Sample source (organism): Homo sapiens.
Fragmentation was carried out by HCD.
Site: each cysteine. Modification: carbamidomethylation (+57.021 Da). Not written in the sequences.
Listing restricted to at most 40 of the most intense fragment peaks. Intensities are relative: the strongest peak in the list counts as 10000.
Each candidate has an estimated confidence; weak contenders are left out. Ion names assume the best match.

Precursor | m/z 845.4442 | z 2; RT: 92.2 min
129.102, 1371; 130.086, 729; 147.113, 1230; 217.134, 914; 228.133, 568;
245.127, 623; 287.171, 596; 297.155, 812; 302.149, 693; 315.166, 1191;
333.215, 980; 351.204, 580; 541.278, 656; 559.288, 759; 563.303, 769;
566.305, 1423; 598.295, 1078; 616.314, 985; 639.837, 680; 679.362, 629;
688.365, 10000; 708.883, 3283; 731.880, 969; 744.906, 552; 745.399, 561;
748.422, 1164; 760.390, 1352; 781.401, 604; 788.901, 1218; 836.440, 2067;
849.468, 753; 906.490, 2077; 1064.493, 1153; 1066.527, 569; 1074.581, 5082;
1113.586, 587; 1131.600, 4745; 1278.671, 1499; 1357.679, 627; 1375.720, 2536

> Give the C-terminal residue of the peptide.
Lysine, symbol K.

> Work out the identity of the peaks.
y1 +K 147.113; y3 +SV 333.215; y5 +TE 563.303; y7 +GK 748.422; y8 +T 849.468; y9 +G 906.490; y11 +PA 1074.581; y12 +G 1131.600; y12++ 566.305; y13 +F 1278.671; y13++ 639.837; y14 +P 1375.720; y14++ 688.365; y15++ +S 731.880; y16++ +G 760.390; y17++ +G 788.901; b3 +LGG 228.133; b4 +S 315.166; b6 +PF 559.288; b7 +G 616.314; b15 1357.679; y1-H2O 129.102; y1-NH3 130.086; y12-H2O 1113.586; y14-H2O++ 679.362; b4-H2O 297.155; b6-H2O 541.278; b7-H2O 598.295; a4 287.171; precursor-H2O++ 836.440; internal PF-CO 217.134; internal PF 245.127; internal PFG 302.149

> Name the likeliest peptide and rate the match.
LGGSPFGPAGTGKTESVK
Certainty: 99%
Could also be: -

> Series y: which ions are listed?
y1, y3, y5, y7, y8, y9, y11, y12, y13, y14, y15, y16 and y17.

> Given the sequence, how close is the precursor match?
The expected m/z is 845.4440, making the error +0.3 ppm.

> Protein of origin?
Cytoplasmic dynein 1 heavy chain 1 (DYNC1H1, Q14204), residues 1900 to 1917.

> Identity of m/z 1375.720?
What appears at m/z 1375.720 is y14, namely the last 14 residues (PFGPAGTGKTESVK), charge 1+.